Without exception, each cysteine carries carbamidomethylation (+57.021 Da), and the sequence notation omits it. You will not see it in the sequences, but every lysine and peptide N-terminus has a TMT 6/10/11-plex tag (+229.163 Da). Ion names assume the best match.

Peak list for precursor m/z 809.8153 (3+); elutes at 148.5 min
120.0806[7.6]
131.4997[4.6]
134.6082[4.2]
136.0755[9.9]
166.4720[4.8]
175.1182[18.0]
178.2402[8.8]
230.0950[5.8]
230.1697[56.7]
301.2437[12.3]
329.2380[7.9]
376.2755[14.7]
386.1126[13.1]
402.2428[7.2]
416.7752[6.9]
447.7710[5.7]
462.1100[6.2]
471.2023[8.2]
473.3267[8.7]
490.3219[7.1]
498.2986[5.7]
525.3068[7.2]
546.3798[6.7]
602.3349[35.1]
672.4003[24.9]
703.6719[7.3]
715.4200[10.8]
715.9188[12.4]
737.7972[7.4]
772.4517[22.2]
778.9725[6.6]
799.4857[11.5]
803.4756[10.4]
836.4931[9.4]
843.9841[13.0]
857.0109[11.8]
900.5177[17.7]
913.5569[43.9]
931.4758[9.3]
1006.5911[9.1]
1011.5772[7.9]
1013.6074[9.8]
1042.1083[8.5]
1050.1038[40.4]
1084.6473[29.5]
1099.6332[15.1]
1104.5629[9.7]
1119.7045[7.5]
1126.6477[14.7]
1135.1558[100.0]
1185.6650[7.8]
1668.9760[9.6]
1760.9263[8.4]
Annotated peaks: y1 +R 175.1182, y4 +GAV 402.2428, y10 1084.6473, y12++ +KD 778.9725, y14++ +GV 857.0109, y15++ +L 913.5569, y17++ +AD 1006.5911, y18++ +S 1050.1038, b1 +V 329.2380, b4 +SAD 602.3349, b5 +L 715.4200, b6 +G 772.4517, b9++ +VKD 672.4003, b10++ +S 715.9188, b12++ +LQ 836.4931, b13++ +Q 900.5177, b15++ +LL 1013.6074, b16++ +G 1042.1083, y5-NH3 498.2986, a1 301.2437, cleaved tag 230.1697
Top hit: VSADLGVKDSLQQLLGAVR - near certain
Modified residues: only the fixed ones
Formula: C101[13C]8H189N27[15N]2O32
Share of listed intensity explained: 52%
Backbone bonds with an ion: 13 of 18
Taxon: Felis catus
Precursor neutral mass: 2426.424 Da
Order taken from the database: A3-D4, K8-D9, L11-Q12, A17-V18

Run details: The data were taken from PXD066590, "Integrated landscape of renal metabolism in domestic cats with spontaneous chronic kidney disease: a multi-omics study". The sample material stems from Felis catus. The sample: material: kidney medulla. Digestion enzyme: trypsin. Acquired on Orbitrap Fusion Lumos.